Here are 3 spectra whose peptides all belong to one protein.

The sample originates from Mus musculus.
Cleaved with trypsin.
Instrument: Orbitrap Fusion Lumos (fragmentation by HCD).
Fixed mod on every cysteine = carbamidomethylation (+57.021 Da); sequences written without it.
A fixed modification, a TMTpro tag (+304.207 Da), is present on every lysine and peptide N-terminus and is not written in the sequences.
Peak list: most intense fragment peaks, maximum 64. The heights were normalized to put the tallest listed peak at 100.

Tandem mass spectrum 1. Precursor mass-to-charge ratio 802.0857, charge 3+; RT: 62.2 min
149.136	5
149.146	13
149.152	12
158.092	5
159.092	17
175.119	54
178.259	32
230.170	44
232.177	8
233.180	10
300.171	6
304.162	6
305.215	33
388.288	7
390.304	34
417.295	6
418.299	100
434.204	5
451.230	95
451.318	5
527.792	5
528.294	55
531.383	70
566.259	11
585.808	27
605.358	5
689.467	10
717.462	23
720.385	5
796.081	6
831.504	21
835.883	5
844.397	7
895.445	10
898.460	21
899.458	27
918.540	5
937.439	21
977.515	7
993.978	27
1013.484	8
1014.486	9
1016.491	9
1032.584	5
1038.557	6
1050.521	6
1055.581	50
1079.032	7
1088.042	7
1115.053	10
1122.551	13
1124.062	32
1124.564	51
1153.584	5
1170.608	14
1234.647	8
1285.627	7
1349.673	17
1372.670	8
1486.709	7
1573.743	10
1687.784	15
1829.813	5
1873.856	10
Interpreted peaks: 175.119 (y(1)) | 304.162 (y(2)) | 451.230 (y(3)) | 566.259 (y(4)) | 1055.581 (y(6)) | 528.294 (y(6)++) | 1170.608 (y(7)) | 585.808 (y(7)++) | 1285.627 (y(8)) | 1372.670 (y(9)) | 1486.709 (y(10)) | 1573.743 (y(11)) | 1687.784 (y(12)) | 844.397 (y(12)++) | 1873.856 (y(13)) | 937.439 (y(13)++) | 993.978 (y(14)++) | 418.299 (b(1)) | 531.383 (b(2)) | 717.462 (b(3)) | 831.504 (b(4)) | 918.540 (b(5)) | 1032.584 (b(6)) | 1234.647 (b(8)) | 1349.673 (b(9)) | 977.515 (b(12)++) | 158.092 (y(1)-NH3) | 434.204 (y(3)-NH3) | 1038.557 (y(6)-NH3) | 1153.584 (y(7)-NH3) | 835.883 (y(12)-NH3++) | 390.304 (a(1)) | 689.467 (a(3)) | 796.081 (precursor-H2O+++) | 300.171 (int(LW)) | 605.358 (int(DGK)) | 720.385 (int(DDGK)) | 159.092 (imm. W) | 305.215 (cleaved tag)
Top candidate: LLWNSNSDDGKDFER, probability 99%

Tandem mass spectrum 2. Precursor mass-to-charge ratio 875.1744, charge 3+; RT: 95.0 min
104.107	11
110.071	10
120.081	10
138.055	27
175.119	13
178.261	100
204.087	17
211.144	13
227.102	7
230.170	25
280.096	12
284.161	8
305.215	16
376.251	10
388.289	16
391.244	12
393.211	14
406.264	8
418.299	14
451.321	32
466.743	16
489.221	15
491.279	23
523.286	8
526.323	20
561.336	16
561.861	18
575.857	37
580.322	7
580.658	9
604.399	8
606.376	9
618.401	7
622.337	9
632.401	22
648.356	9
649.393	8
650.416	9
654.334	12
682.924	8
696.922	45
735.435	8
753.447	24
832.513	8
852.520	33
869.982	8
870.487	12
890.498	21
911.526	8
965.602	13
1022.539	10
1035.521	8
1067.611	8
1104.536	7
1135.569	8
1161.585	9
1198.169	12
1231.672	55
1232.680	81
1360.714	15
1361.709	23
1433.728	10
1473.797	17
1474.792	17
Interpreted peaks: 175.119 (y(1)) | 561.336 (y(5)) | 890.498 (y(8)) | 1231.672 (y(11)) | 1360.714 (y(12)) | 1473.797 (y(13)) | 376.251 (b(1)) | 491.279 (b(2)) | 526.323 (b(4)++) | 575.857 (b(5)++) | 632.401 (b(6)++) | 696.922 (b(7)++) | 305.215 (cleaved tag) | 1232.680 (y(11) isotope) | 1361.709 (y(12) isotope) | 1474.792 (y(13) isotope)
Top candidate: ADKQVLEPLMSLEVTVSR, probability 99%

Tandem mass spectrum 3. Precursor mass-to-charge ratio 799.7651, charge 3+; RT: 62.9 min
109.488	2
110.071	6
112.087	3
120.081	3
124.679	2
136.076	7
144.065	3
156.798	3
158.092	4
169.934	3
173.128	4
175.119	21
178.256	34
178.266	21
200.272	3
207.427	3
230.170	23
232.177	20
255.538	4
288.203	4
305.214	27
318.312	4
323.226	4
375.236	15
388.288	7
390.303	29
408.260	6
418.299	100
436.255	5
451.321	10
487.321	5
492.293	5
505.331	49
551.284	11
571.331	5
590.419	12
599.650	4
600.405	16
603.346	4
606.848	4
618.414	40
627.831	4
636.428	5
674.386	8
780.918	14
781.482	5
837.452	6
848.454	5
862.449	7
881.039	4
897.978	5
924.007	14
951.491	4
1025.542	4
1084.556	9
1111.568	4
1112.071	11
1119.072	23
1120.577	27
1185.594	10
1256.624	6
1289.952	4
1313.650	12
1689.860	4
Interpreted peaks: 175.119 (y(1)) | 288.203 (y(2)) | 375.236 (y(3)) | 603.346 (y(5)) | 674.386 (y(6)) | 837.452 (y(7)) | 951.491 (y(8)) | 1185.594 (y(10)) | 1256.624 (y(11)) | 1313.650 (y(12)) | 924.007 (y(14)++) | 436.255 (b(1)) | 551.284 (b(2)) | 492.293 (b(3)++) | 571.331 (b(5)++) | 606.848 (b(6)++) | 780.918 (b(9)++) | 862.449 (b(10)++) | 897.978 (b(11)++) | 1112.071 (b(15)++) | 158.092 (y(1)-NH3) | 408.260 (a(1)) | 112.087 (imm. R-NH3) | 120.081 (imm. F) | 136.076 (imm. Y) | 305.214 (cleaved tag)
Top candidate: MDKTGASFNYAVESIR, probability 99%

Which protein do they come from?
Ribosome-releasing factor 2, mitochondrial (Gfm2, Q8R2Q4).

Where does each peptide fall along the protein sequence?
MDKTGASFNYAVESIR (197-212), LLWNSNSDDGKDFER (244-258), ADKQVLEPLMSLEVTVSR (678-695).

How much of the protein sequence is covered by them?
6% (49 of 779 residues).